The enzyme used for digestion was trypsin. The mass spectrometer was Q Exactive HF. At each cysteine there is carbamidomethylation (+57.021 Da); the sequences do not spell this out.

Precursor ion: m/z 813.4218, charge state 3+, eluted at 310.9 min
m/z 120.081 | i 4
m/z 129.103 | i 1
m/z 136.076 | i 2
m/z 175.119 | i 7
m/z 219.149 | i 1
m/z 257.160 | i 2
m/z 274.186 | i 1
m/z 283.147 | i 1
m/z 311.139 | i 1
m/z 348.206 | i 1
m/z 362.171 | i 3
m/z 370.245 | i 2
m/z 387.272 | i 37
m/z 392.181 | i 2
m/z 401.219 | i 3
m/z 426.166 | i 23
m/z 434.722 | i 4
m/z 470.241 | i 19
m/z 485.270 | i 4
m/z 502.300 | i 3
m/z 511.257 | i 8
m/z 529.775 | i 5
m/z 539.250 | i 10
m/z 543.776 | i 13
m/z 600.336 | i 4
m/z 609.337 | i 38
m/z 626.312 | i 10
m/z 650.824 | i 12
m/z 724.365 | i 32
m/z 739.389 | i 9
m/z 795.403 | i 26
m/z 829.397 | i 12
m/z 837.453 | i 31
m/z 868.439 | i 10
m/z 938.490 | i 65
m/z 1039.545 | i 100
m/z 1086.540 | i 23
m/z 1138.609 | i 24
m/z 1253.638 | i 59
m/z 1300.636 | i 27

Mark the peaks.
y1 +R 175.12 | y5 609.34 | y6 +D 724.37 | y7 +L 837.45 | y8 +T 938.49 | y9 +T 1039.55 | y10 +V 1138.61 | y11 +D 1253.64 | b5 626.31 | b6 +I 739.39 | b7 +E 868.44 | b7^2 434.72 | b8^2 +A 470.24 | b9 +F 1086.54 | b9^2 543.78 | b11 +VD 1300.64 | b11^2 650.82 | int. FVD 362.17 | immonium F 120.08 | immonium Y 136.08

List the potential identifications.
KCHSLIEAFVDVTTLDGYTLR
Certainty: almost certain

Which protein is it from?
Small ribosomal subunit protein eS1 (BN1205_022930, B9PGG2, Toxoplasma gondii), residues 116 to 136.

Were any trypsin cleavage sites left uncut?
The peptide has 1, after K1.